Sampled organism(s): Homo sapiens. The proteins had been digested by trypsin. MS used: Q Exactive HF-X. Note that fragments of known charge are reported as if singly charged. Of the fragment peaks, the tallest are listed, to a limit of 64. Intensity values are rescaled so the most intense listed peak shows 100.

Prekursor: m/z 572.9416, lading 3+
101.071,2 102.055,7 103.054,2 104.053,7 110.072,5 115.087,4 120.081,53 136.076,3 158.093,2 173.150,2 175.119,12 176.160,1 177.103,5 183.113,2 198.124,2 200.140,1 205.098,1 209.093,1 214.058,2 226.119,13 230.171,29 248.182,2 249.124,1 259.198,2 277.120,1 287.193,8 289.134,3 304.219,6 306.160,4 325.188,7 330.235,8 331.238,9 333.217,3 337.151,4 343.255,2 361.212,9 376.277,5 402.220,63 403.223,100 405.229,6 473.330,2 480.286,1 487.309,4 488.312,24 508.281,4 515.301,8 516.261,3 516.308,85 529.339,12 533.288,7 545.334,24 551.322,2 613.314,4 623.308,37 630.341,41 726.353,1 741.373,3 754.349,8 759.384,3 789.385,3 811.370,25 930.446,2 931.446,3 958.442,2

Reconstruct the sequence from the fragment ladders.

Neutral mass 1715.803 Da (precursor m/z 572.9416, 3+).

y ions, from the C-terminus, starting at water plus a proton (19.018):
y1 175.119: +156.101 = R
y2 306.160: +131.041 = M
y3 405.229: +99.069 = V
y4 533.288: +128.059 = Q
y5 630.341: +97.053 = P
y6 759.384: +129.043 = E
From the final y ion to the whole peptide (MH+): 957.43 = an unresolved gap

We read the b series from the N-terminus, starting from a proton (1.007):
b1 361.212: +360.205 = M with the terminal +229.16
b2 508.281: +147.069 = F
b3 623.308: +115.027 = D
b4 754.349: +131.041 = M
b5 811.370: +57.021 = G
b6 958.442: +147.072 = F

The assignment is [+229.1629]-MFDMGFEPQVMR, and calculation gives its mass as 1715.804 Da.

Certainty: very high
Annotated peaks:
* 101.071 = immonium Q
* 102.055 = immonium E
* 104.053 = immonium M
* 120.081 = immonium F
* 158.093 = y1-NH3
* 175.119 = y1
* 230.171 = cleaved tag
* 289.134 = y2-NH3
* 306.160 = y2
* 325.188 = internal PQV
* 333.217 = a1
* 361.212 = b1
* 405.229 = y3
* 480.286 = a2
* 508.281 = b2
* 516.261 = y4-NH3
* 533.288 = y4
* 613.314 = y5-NH3
* 623.308 = b3
* 630.341 = y5
* 726.353 = a4
* 741.373 = y6-H2O
* 754.349 = b4
* 759.384 = y6
* 811.370 = b5
* 930.446 = a6
* 958.442 = b6